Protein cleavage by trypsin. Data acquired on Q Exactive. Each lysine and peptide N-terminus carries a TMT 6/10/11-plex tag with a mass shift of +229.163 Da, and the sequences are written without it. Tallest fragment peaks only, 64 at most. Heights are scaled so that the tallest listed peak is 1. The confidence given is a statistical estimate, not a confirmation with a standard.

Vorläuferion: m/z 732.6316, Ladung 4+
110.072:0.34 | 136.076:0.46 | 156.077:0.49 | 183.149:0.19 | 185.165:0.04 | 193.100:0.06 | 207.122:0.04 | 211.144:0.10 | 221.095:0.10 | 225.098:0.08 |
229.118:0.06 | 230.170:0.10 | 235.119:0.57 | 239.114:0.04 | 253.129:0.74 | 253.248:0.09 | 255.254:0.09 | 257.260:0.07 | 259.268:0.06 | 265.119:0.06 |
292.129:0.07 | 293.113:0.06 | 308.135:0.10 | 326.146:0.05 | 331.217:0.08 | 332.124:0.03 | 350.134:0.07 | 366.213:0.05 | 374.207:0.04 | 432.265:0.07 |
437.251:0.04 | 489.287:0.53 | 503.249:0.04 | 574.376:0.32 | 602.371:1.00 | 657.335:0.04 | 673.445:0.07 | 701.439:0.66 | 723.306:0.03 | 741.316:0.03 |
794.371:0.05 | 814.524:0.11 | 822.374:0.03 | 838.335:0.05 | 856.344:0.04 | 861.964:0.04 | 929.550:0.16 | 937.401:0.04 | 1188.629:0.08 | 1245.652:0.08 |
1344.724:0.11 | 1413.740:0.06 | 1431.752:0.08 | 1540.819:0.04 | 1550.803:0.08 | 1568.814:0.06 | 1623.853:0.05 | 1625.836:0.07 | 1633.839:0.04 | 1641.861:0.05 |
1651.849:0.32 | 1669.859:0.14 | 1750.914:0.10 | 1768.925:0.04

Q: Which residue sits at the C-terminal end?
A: H = histidine.

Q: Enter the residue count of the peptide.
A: 26 residues.

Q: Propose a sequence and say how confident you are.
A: TTGIVLDSGDGVSHTVPIYEGYALPH - 0.99

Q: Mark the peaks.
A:
| m/z | ion |
|---|---|
| 110.072 | Imm-H |
| 136.076 | Imm-Y |
| 156.077 | y1 |
| 183.149 | int(PI-28) |
| 211.144 | int(PI) |
| 225.098 | int(SH) |
| 229.118 | int(LD) |
| 230.170 | whole tag |
| 235.119 | y2-18 |
| 239.114 | int(HT) |
| 253.129 | y2 |
| 265.119 | int(YE-28) |
| 292.129 | int(GYA) |
| 293.113 | int(YE) |
| 308.135 | int(SHT-18) |
| 326.146 | int(SHT) |
| 331.217 | b1 |
| 332.124 | int(YEG-18) |
| 350.134 | int(YEG) |
| 366.213 | y3 |
| 374.207 | int(PIY) |
| 432.265 | b2 |
| 437.251 | y4 |
| 489.287 | b3 |
| 503.249 | int(PIYE) |
| 574.376 | a4 |
| 602.371 | b4 |
| 657.335 | y6 |
| 673.445 | a5 |
| 701.439 | b5 |
| 814.524 | b6 |
| 929.550 | b7 |
| 1188.629 | b10 |
| 1245.652 | b11 |
| 1344.724 | b12 |
| 1413.740 | b13-18 |
| 1431.752 | b13 |
| 1540.819 | a14 |
| 1550.803 | b14-18 |
| 1568.814 | b14 |
| 1641.861 | a15 |
| 1651.849 | b15-18 |
| 1669.859 | b15 |
| 1750.914 | b16-18 |
| 1768.925 | b16 |

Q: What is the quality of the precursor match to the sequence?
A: A theoretical m/z of 732.6302 puts the error at +2.0 ppm.